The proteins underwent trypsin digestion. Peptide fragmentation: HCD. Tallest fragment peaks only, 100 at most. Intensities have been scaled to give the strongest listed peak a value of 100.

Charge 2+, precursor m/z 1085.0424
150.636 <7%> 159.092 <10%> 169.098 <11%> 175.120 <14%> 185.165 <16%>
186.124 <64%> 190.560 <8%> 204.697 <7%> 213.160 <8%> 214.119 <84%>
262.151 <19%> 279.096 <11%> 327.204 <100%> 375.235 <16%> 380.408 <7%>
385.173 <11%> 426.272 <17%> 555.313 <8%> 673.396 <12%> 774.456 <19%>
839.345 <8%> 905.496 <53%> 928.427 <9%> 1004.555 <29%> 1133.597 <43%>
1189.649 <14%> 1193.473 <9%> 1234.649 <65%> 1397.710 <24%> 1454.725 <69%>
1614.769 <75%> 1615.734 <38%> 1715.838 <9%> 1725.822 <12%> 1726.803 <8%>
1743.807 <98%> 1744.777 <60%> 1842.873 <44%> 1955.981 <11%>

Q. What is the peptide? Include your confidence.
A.
1) NVLVEC[Carbamidomethyl]GYTEVMTNALLSR	99%

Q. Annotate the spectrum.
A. 175.120: y1; 262.151: y2; 375.235: y3; 673.396: y6; 774.456: y7; 905.496: y8; 1004.555: y9; 1133.597: y10; 1234.649: y11; 1397.710: y12; 1454.725: y13; 1614.769: y14; 1743.807: y15; 1842.873: y16; 1955.981: y17; 214.119: b2; 327.204: b3; 426.272: b4; 555.313: b5; 186.124: a2; 185.165: VL-28 internal; 213.160: VL internal